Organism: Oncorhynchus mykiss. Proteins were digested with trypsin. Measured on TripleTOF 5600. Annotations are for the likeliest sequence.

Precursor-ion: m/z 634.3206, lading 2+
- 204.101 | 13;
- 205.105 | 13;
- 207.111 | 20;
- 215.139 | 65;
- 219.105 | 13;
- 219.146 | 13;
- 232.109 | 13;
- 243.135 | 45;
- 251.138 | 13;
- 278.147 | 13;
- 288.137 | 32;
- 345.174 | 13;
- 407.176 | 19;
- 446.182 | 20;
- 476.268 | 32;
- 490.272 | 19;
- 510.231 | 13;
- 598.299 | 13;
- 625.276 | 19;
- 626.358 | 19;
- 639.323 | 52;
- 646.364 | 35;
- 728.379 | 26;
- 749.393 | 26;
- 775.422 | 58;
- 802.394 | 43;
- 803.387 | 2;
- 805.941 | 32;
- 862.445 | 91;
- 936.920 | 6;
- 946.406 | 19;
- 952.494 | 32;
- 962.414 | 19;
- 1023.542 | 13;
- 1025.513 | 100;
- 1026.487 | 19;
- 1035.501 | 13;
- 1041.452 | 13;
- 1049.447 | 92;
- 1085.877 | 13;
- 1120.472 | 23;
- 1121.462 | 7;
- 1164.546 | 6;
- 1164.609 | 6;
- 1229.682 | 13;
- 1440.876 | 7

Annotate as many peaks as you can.
a2+: 215.14
b2+: 243.14
y4+: 490.27
y6+: 646.36
y7+: 775.42
y8+: 862.45
b9-H2O+: 962.41
y9+: 1025.51

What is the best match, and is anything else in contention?
LEYSEGVAMLR, probability 99%

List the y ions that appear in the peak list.
y4, y6, y7, y8 and y9.

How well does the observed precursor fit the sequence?
With a calculated m/z of 634.3212, the error comes to -0.9 ppm.

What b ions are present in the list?
b2.